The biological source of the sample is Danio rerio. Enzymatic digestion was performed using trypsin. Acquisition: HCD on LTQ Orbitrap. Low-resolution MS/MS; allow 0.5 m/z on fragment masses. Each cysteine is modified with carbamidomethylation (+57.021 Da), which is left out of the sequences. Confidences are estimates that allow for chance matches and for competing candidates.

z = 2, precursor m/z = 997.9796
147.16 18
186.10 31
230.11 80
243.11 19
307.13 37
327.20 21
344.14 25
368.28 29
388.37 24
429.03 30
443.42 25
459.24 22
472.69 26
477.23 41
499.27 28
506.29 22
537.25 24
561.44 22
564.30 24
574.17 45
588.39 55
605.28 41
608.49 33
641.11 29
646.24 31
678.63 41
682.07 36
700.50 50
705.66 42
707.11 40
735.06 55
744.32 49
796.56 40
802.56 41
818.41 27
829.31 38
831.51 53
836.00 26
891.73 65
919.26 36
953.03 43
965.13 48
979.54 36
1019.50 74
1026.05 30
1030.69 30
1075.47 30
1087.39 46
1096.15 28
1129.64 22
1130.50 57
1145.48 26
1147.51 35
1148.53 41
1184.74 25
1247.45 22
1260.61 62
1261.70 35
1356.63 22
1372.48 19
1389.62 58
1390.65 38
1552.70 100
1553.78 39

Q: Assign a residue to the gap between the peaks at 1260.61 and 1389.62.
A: With a residue mass of 129.04, glutamate (E) matches the gap of 129.01.

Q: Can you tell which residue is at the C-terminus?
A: K (lysine).

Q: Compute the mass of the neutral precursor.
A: (m/z − 1.00728) × 2 = 1993.945 Da.

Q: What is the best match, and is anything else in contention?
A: TQNVYEIQEDGIQGICK
How sure: almost certain, 99%
Not ruled out: n/a

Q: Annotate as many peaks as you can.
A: 147.16 [y1], 307.13 [y2], 477.23 [y4], 605.28 [y5], 1019.50 [y9], 1147.51 [y10], 574.17 [y10^2+], 1260.61 [y11], 1389.62 [y12], 1552.70 [y13], 230.11 [b2], 344.14 [b3], 459.24 [y4-18], 327.20 [b3-17], 1372.48 [b12-18 or y12-17], 1261.70 [y11 13C], 1553.78 [y13 13C]

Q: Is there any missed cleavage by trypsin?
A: None were missed.

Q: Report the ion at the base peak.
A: m/z 1552.70 is due to y13, that is, the last 13 residues (YEIQEDGIQGICK), charge 1+.

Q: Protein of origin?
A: Vitellogenin isoform X1 (vtg8, A0AC58IHT2), residues 152 to 168.

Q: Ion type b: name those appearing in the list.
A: b2 and b3.